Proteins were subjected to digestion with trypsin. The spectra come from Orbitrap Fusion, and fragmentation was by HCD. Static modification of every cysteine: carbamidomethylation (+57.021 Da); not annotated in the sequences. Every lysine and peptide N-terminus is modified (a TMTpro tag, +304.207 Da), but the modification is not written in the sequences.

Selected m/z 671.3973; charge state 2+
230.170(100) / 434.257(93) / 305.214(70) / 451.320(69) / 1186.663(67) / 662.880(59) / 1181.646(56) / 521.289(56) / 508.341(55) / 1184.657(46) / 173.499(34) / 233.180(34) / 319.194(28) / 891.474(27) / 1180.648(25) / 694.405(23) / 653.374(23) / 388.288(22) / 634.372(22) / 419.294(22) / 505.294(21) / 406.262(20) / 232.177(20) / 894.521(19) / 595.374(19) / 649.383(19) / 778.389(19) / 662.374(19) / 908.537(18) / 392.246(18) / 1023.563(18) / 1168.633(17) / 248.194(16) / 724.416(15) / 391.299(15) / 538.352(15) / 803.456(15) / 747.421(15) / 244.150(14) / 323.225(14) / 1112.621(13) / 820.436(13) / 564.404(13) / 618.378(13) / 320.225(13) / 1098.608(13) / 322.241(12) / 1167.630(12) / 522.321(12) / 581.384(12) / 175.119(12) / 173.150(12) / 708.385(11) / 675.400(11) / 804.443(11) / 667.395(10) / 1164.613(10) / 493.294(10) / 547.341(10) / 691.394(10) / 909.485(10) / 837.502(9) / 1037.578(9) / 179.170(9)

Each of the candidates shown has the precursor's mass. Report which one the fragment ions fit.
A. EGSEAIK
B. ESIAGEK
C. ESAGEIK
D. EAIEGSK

D, i.e. EAIEGSK. b and y ions with a match: 6 for A, 6 for B, 7 for C and 12 for D.

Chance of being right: 0.99
Assigned peaks: y1 451.320; y2 538.352; y3 595.374; y4 724.416; y5 837.502; y6 908.537; b1 434.257; b2 505.294; b3 618.378; b4 747.421; b5 804.443; b6 891.474; a1 406.262; prec-NH3 2+ 662.880; cleaved tag 305.214